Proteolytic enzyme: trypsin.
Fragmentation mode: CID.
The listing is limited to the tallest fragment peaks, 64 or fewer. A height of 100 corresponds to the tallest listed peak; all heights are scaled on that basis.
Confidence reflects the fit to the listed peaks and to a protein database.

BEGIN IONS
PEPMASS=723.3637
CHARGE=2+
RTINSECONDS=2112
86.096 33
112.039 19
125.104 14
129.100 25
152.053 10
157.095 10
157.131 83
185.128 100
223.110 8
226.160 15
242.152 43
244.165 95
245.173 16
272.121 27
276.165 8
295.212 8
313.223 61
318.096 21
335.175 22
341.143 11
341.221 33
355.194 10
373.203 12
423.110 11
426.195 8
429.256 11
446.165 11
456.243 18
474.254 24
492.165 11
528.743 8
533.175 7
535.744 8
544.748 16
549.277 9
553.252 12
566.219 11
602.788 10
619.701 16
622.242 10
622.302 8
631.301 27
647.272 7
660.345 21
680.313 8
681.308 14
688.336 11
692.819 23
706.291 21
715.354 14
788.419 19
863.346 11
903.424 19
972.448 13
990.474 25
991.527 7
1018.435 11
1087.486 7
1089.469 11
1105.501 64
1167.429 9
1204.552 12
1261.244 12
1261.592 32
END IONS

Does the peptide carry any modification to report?
No reportable modification.

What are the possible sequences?
- AIGVDSDQSVTEPK (high, 99%)

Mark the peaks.
- immonium L/I, 86.10
- y1-H2O, 129.10
- int(GV), 157.10
- a2, 157.13
- b2, 185.13
- b3, 242.15
- y2, 244.17
- int(GVD), 272.12
- a4, 313.22
- b4, 341.22
- y3-H2O, 355.19
- y3, 373.20
- b5, 456.24
- y4, 474.25
- y10-NH3++, 544.75
- y10++, 553.25
- y11++, 602.79
- y12-H2O++, 622.30
- y12++, 631.30
- y6, 660.35
- y7, 788.42
- y8, 903.42
- b10, 972.45
- y9, 990.47
- y10-H2O, 1087.49
- y10, 1105.50
- y11, 1204.55
- y12, 1261.59

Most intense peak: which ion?
m/z 185.128 represents b2, namely the first 2 residues (AI), charge 1+.

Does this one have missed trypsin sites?
Missed cleavages: none.

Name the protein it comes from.
ABC transporter (HFX_1477, I3R4M5), residues 278 to 291.

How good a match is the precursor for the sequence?
Against the calculated m/z of 723.3596, the error is +5.7 ppm.